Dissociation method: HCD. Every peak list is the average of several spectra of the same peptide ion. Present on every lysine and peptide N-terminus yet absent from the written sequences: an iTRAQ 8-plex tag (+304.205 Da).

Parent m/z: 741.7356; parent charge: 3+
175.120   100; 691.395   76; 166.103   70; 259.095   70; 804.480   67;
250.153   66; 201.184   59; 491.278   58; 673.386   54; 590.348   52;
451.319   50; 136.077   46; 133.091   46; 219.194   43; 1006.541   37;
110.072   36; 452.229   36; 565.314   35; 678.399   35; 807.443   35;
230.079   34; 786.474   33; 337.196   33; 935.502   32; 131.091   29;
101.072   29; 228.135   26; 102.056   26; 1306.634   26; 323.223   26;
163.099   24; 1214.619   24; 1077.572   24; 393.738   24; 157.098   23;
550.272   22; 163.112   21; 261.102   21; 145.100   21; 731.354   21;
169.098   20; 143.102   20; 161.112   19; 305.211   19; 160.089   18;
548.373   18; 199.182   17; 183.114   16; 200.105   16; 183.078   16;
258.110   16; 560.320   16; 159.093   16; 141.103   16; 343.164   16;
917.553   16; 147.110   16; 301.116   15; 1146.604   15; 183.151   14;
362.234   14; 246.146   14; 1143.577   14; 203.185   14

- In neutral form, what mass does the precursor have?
  2222.185 Da = 3 × (m/z − 1.00728).

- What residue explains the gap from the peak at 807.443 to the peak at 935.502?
  It works out to 128.059, which fits glutamine (Q) (residue mass 128.059).

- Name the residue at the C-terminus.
  That is arginine (R).

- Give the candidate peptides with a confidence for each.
  * GEVTLINDAAQELLNYR (prob. 99%)

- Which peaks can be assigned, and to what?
  175.120 (y_1 +R), 452.229 (y_3 +NY), 565.314 (y_4 +L), 678.399 (y_5 +L), 807.443 (y_6 +E), 935.502 (y_7 +Q), 1006.541 (y_8 +A), 1077.572 (y_9 +A), 1306.634 (y_11 +ND), 362.234 (b_1 +G), 491.278 (b_2 +E), 590.348 (b_3 +V), 691.395 (b_4 +T), 804.480 (b_5 +L), 917.553 (b_6 +I), 673.386 (b_4-H2O), 786.474 (b_5-H2O), 258.110 (internal DAA), 301.116 (internal NDA), 343.164 (internal IND), 101.072 (immonium Q), 102.056 (immonium E), 136.077 (immonium Y), 305.211 (intact tag)

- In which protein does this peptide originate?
  Sensor histidine kinase DcuS (dcuS, P0AEC8), residues 242 to 258.